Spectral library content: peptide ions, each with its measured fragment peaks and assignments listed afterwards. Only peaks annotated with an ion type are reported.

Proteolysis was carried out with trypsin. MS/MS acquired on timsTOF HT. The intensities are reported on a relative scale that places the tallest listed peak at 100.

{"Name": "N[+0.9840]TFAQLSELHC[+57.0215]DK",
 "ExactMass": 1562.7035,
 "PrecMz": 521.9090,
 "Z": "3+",
 "ms2": [[217.0820,100.0,"b2+"],[189.0861,61.0,"a2+"],[199.0701,59.6,"b2-H2O+"],[347.1689,34.7,"int. FAQ"],[346.1399,34.2,"b3-H2O+"],[422.1667,26.9,"y3+"],[559.2319,26.1,"y4+"],[262.1389,16.3,"y2+"],[672.3104,14.2,"y5+"],[364.1499,8.2,"b3+"],[888.3917,6.0,"y7+"]]}
Estimated probability: 95%

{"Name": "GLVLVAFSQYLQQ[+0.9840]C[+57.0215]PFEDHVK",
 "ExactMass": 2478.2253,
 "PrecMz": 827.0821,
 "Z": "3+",
 "ms2": [[270.1807,100.0,"b3+"],[383.2627,57.8,"b4+"],[871.4297,41.3,"y7+"],[213.1588,23.5,"int. LV"],[72.0798,21.2,"V immonium"],[379.1603,21.0,"int. SQY"],[498.2655,18.8,"y4+"],[1031.4644,18.8,"y8+"],[355.2694,16.6,"a4+"],[284.1962,15.0,"int. LVA"],[216.0967,14.6,"int. SQ"],[363.1650,13.2,"int. FSQ"],[482.3332,13.0,"b5+"],[405.2108,11.6,"int. QYL"],[434.2013,11.3,"int. AFSQ"],[345.1578,9.7,"int. FSQ-H2O"],[312.2247,9.0,"int. VLV"],[86.0950,9.0,"L/I immonium"],[526.2291,8.9,"int. FSQY"],[492.2419,8.4,"int. SQYL"],[1288.5599,8.3,"y10+"],[627.3074,8.3,"y5+"],[1160.5043,8.1,"y9+"],[454.3384,8.0,"a5+"],[242.1482,7.6,"int. LQ"],[306.1449,7.5,"int. AFS"],[219.1128,7.4,"int. AF"],[1779.7972,6.0,"y14+"],[318.1806,5.8,"int. VAF"],[553.3696,5.4,"b6+"]]}
Estimated probability: 95%